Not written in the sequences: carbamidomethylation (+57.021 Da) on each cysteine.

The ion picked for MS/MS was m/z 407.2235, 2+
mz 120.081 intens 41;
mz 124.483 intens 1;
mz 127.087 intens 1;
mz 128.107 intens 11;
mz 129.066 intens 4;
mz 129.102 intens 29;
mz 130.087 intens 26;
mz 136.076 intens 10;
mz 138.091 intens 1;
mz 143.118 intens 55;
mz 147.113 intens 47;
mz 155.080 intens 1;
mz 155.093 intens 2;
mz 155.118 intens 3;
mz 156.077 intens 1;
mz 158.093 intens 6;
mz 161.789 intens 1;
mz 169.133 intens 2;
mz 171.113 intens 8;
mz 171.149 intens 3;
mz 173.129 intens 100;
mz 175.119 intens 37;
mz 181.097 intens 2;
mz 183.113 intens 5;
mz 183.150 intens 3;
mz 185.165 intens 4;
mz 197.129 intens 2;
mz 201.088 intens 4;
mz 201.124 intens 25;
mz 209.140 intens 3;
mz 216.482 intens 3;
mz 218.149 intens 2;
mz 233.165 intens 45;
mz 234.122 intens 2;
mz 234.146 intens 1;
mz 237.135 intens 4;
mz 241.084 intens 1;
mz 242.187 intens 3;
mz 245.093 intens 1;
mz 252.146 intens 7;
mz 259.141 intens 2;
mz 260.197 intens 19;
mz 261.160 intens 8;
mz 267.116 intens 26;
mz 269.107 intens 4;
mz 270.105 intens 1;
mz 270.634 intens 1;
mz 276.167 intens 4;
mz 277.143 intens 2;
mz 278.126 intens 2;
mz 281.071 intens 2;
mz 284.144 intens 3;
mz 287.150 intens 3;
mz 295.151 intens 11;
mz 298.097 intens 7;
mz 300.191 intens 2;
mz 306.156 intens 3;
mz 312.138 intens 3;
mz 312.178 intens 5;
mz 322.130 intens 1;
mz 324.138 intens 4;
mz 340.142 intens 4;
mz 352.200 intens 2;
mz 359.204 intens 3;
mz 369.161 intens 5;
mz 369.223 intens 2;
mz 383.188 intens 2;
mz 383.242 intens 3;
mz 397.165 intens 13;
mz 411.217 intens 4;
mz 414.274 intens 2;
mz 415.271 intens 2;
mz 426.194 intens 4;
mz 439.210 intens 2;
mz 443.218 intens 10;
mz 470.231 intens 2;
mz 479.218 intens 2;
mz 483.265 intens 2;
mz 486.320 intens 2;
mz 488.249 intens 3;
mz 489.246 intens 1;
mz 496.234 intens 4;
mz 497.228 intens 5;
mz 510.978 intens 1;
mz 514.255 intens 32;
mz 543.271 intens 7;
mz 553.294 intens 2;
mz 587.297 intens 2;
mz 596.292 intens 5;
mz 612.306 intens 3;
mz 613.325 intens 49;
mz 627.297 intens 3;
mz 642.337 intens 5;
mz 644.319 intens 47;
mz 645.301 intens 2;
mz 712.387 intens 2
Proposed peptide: TVVAMHR (prob. 99%)
Chemical formula: C34H60N12O9S
Calculated mass: 812.4327 Da
Explained intensity: 35%
Cleavages seen: 6 of 6
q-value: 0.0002
Protein match: DNA 3'-5' helicase (PMI2477, B4EWU4)
Location: 277-283
Order not fixed by the main ion series: none
Identified fragments: y1 = 175.119, y2 = 312.178, y3 = 443.218, y4 = 514.255, y5 = 613.325, y6 = 712.387, b2 = 201.124, b3 = 300.191, y1-NH3 = 158.093, y2-NH3 = 295.151, y3-NH3 = 426.194, y4-NH3 = 497.228, y5-NH3 = 596.292, b2-H2O = 183.113, a2 = 173.129, internal-AMH = 340.142, internal-VAMH = 439.210

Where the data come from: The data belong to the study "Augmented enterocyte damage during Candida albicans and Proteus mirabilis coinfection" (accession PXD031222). The study covers Candida albicans and Proteus mirabilis HI4320. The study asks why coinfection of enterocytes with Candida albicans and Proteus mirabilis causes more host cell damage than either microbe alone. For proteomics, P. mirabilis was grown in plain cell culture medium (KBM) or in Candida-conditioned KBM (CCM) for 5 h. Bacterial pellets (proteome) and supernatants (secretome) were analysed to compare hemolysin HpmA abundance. Recorded for this sample: strain: HI4320; medium: KBM cell culture medium; treatment: none (unconditioned medium); time: 5 h. Cleaved with trypsin. Instrument for these spectra: Q Exactive HF.